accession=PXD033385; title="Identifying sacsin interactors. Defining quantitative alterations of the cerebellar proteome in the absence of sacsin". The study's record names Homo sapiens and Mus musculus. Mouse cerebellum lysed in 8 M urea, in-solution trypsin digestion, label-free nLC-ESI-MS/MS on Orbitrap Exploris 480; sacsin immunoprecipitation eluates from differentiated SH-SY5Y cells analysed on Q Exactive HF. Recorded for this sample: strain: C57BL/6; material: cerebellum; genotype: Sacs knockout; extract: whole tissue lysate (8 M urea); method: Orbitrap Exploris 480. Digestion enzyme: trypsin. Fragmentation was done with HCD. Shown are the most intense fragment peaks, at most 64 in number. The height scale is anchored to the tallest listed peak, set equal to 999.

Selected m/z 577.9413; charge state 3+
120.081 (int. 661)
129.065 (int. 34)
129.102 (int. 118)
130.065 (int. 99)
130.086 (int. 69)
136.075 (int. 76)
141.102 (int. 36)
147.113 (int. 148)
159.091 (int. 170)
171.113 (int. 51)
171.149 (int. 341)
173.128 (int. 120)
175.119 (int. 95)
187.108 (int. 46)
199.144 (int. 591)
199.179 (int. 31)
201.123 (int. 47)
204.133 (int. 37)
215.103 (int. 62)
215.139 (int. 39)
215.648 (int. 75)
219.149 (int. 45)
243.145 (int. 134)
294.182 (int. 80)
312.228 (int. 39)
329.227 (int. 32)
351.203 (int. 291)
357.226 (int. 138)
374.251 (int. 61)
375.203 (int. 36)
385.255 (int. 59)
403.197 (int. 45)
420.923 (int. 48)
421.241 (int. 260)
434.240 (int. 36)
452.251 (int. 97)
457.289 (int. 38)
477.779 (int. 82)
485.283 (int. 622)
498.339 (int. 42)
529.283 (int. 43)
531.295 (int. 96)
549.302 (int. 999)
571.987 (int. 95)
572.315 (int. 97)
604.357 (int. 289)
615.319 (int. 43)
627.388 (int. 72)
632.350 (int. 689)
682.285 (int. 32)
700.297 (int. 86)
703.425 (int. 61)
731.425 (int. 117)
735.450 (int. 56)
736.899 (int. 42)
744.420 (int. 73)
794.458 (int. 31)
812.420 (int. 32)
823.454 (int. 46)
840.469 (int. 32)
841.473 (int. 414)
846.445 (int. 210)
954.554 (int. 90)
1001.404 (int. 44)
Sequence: RSIQFVDWC[+47.9847]PTGFK
Conf.: 90%
Modifications: trioxidation on C9 | Formula: C78H114N20O23S | Error: -3.8 ppm | Intensity explained: 63% | Bonds covered: 11 of 13 | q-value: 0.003 | Measured neutral mass: 1730.802 Da | Residues whose order the peaks leave open: R1-I3
Marked peaks:
120.081  imm. F
129.102  y1-H2O
130.086  y1-NH3
147.113  y1
159.091  imm. W
173.128  int(SI-CO)
187.108  int(VD-CO)
201.123  int(SI)
215.103  int(VD)
243.145  b4 2+
294.182  y2
329.227  a3
351.203  y3
357.226  b3
375.203  int(QFV)
403.197  int(PTGF)
434.240  y4-H2O
452.251  y4
457.289  a4
485.283  b4
531.295  y5-H2O
549.302  y5
604.357  a5
615.319  b5-NH3
632.350  b5
682.285  y6-H2O
700.297  y6
703.425  a6
731.425  b6
846.445  b7
1001.404  y8